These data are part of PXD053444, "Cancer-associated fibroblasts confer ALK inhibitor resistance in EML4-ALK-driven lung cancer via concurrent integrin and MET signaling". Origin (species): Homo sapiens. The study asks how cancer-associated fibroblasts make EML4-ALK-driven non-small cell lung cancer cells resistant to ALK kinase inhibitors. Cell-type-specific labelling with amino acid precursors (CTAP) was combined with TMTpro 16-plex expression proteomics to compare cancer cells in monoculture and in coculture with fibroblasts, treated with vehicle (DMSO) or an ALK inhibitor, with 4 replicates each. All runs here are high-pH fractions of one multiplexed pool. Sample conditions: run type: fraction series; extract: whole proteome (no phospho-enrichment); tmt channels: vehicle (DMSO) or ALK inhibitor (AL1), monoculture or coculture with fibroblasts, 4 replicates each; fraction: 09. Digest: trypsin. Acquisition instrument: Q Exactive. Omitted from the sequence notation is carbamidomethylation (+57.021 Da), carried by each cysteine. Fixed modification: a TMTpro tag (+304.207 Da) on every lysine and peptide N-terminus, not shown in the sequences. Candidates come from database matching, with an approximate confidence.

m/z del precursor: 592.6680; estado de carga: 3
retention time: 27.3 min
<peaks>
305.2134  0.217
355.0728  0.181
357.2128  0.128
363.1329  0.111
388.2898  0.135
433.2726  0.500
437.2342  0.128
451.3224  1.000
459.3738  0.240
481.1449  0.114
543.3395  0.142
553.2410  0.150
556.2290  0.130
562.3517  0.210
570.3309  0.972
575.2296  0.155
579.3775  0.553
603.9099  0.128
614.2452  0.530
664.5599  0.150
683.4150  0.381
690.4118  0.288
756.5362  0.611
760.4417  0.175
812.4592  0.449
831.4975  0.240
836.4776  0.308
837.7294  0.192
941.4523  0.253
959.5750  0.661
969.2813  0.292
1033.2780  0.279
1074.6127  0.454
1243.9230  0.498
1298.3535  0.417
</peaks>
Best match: QHLEQEQQK (very strong, 99%)
Error: -0.1 ppm; Explained intensity: 43%; Backbone bonds with an ion: 7 of 8; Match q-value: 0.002; Neutral mass: 1774.982 Da
Labelled peaks:
- y1, 451.3224
- y2, 579.3775
- y4, 836.4776
- b1, 433.2726
- b2, 570.3309
- b3, 683.4150
- b4, 812.4592
- y2-NH3, 562.3517
- y3-NH3, 690.4118
- intact tag, 305.2134